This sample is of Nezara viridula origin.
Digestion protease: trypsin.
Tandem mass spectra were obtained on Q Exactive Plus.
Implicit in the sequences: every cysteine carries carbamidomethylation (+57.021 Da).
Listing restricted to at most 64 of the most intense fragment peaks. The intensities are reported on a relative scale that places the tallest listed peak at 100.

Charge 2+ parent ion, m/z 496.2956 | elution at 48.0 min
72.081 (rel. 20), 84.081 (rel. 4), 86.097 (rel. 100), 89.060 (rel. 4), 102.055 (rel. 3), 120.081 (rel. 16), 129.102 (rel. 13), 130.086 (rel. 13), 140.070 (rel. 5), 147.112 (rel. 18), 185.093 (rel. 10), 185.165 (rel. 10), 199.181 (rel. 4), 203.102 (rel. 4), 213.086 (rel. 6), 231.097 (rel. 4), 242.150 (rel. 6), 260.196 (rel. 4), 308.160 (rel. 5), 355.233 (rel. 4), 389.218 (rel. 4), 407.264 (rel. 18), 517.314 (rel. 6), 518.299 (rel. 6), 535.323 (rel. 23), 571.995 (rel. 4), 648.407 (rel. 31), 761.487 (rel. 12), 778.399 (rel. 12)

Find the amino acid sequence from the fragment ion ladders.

The neutral mass calculated from the precursor m/z 496.2956 and charge 2+ is 990.577 Da.

Beginning at water plus a proton (19.018), read the y ions from the C-terminus:
y1 147.112: +128.094 = K
y2 260.196: +113.084 = L/I
y3 407.264: +147.068 = F
y4 535.323: +128.059 = Q
y5 648.407: +113.084 = L/I
y6 761.487: +113.080 = L/I
Last y -> MH+ (whole peptide): 230.10 = possibly E + T, or M + V (order not shown)

Reading, N- to C-terminus: <gap 230.10>LLQFLK (unresolved stretches are given as masses). L stands for leucine or isoleucine, which have the same mass.

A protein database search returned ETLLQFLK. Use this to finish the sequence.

The gap of 230.10 is ET, calculated 230.090.
The peptide's calculated mass is 990.575 Da.

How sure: almost certain
Ions assigned: [(147.112, "y1"), (260.196, "y2"), (407.264, "y3"), (535.323, "y4"), (648.407, "y5"), (761.487, "y6"), (231.097, "b2"), (129.102, "y1-H2O"), (130.086, "y1-NH3"), (517.314, "y4-H2O"), (518.299, "y4-NH3"), (213.086, "b2-H2O"), (102.055, "a1"), (203.102, "a2"), (242.150, "internal-LQ"), (355.233, "internal-LLQ"), (389.218, "internal-LQF"), (84.081, "immonium K-NH3"), (86.097, "immonium L/I"), (120.081, "immonium F")]